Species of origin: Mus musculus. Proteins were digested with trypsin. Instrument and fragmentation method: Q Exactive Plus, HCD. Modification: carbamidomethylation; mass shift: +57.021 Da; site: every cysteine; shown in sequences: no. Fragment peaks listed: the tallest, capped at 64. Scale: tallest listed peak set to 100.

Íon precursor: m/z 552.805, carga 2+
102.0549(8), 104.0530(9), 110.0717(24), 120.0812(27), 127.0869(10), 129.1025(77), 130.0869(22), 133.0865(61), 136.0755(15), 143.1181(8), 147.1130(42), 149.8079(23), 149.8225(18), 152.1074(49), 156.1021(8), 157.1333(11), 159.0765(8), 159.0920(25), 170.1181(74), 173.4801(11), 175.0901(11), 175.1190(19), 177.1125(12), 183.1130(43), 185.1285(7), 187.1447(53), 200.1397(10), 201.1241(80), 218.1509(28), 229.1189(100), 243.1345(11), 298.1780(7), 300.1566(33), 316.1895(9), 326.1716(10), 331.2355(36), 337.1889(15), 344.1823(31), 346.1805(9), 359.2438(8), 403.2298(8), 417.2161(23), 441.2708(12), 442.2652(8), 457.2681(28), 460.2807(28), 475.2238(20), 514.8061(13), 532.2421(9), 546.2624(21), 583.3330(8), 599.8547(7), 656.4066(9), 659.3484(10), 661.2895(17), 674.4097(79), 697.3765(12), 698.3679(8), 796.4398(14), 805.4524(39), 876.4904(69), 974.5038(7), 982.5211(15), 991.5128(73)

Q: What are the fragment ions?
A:
E immonium	102.0549
M immonium	104.0530
y1-H2O	129.1025
y1-NH3	130.0869
y1	147.1130
int. LA-CO	157.1333
int. LA	185.1285
y2-H2O	200.1397
a2	201.1241
y2	218.1509
b2	229.1189
int. EL	243.1345
b3	300.1566
int. K[hydroxyisobutyryl]E-CO	316.1895
int. K[hydroxyisobutyryl]E-H2O	326.1716
y3	331.2355
int. K[hydroxyisobutyryl]E	344.1823
int. MK[hydroxyisobutyryl]	346.1805
y6++	403.2298
int. AMK[hydroxyisobutyryl]	417.2161
y4-H2O	442.2652
int. K[hydroxyisobutyryl]EL	457.2681
y4	460.2807
int. MK[hydroxyisobutyryl]E	475.2238
int. DAMK[hydroxyisobutyryl]	532.2421
int. AMK[hydroxyisobutyryl]E	546.2624
y5-H2O	656.4066
y5	674.4097
y6	805.4524
y7	876.4904
y8	991.5128

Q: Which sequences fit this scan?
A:
* LDAMK[hydroxyisobutyryl]ELAK [0.90]

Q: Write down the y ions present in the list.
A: y1, y2, y3, y4, y5, y6, y7 and y8.